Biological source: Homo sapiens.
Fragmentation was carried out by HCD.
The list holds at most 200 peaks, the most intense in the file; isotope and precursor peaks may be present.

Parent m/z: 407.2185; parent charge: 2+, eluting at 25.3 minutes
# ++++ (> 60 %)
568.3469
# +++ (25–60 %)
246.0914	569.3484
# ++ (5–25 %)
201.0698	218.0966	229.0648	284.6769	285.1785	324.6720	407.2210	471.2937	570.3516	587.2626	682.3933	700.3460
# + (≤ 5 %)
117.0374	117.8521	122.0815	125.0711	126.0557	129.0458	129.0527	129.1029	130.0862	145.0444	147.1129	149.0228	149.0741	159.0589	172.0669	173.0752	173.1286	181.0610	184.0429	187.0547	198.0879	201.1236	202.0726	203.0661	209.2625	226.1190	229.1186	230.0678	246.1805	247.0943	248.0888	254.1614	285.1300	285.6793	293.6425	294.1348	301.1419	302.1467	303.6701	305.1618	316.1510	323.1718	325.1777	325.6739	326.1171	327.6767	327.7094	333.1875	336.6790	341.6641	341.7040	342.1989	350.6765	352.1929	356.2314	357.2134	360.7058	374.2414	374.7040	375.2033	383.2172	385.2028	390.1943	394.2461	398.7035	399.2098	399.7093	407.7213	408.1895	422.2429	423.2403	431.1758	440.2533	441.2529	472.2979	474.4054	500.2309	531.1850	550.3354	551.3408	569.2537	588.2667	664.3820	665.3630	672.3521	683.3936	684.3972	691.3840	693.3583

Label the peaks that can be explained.
147.1129 y1 +K, 246.1805 y2 +V, 374.2414 y3 +Q, 471.2937 y4 +P, 568.3469 y5 +P, 284.6769 y5 2+, 682.3933 y6 +N, 246.0914 b2 +MN, 129.1029 y1-H2O, 130.0862 y1-NH3, 356.2314 y3-H2O, 357.2134 y3-NH3, 665.3630 y6-NH3, 333.1875 y6-NH3 2+, 229.0648 b2-NH3, 326.1171 b3-NH3, 218.0966 a2, 398.7035 prec-NH3 2+, 407.2210 prec 2+, 226.1190 int. PQ, 323.1718 int. PPQ, 422.2429 int. PPQV, 230.0678 b2-NH3 isotope, 247.0943 b2 isotope, 285.1785 y5 2+ isotope, 285.6793 y5 2+ 2nd isotope, 407.7213 prec 2+ isotope, 472.2979 y4 isotope, 569.3484 y5 isotope, 570.3516 y5 2nd isotope, 683.3936 y6 isotope, 684.3972 y6 2nd isotope

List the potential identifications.
MNPPQVK
P(correct): 99%

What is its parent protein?
Signal transducer and activator of transcription 5A (STAT5A, P42229), residues 364 to 370; it is shared, with other genes numbering 1.

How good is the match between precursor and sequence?
Error in ppm: +1.2 (calculated m/z 407.2180).

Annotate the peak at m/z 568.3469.
m/z: 568.3469 | Ion: y5 | Description: the last 5 residues (PPQVK), charge 1+

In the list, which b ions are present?
b2.